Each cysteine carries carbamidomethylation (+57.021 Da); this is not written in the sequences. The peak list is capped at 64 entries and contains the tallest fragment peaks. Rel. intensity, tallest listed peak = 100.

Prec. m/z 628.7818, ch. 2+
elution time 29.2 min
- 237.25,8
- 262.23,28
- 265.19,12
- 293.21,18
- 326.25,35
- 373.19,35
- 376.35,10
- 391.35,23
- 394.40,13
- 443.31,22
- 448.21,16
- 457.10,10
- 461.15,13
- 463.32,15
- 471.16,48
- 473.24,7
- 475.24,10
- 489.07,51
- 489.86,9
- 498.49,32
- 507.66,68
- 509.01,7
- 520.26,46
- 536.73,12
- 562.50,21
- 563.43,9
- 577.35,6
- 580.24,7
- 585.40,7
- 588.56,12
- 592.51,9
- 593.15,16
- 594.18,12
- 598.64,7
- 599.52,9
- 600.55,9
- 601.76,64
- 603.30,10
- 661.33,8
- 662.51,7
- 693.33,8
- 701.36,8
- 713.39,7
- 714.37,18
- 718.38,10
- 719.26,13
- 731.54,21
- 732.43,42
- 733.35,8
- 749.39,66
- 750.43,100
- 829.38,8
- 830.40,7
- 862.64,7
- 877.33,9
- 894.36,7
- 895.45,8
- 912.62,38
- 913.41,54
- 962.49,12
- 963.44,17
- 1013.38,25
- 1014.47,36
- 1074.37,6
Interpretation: ELTYQ[Deamidated]TEEDK
Assignment confidence: good, 85%
PTMs: deamidation on Q5
Theoretical neutral mass: 1255.5456 Da
Mass error: +2.7 ppm
Intensity explained: 31%
Fragment ions: {"262.23": "y_2", "326.25": "b_3-18", "391.35": "y_3", "507.66": "y_8(2+)", "520.26": "y_4", "603.30": "y_5-18", "750.43": "y_6", "895.45": "y_7-18", "913.41": "y_7", "1014.47": "y_8"}

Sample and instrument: Source organism: Mus musculus. The study maps proteins that bind the cardiac ryanodine receptor RyR2 in mouse ventricles and asks how phosphorylation at serine 2814 changes these interactions. Wild-type ventricular lysates were pulled down with anti-RyR2 antibody, IgG isotype control or beads only. Parallel anti-RyR2 pull-downs were done from wild-type, S2814A (non-phosphorylatable) and S2814D (phosphomimetic) knock-in mice. Conditions of this sample: material: heart ventricle lysate; treatment: IgG isotype control antibody. Digested with trypsin. Instrument = LTQ Orbitrap Discovery; fragmentation = CID. The fragment scans are low resolution (about ±0.5 m/z).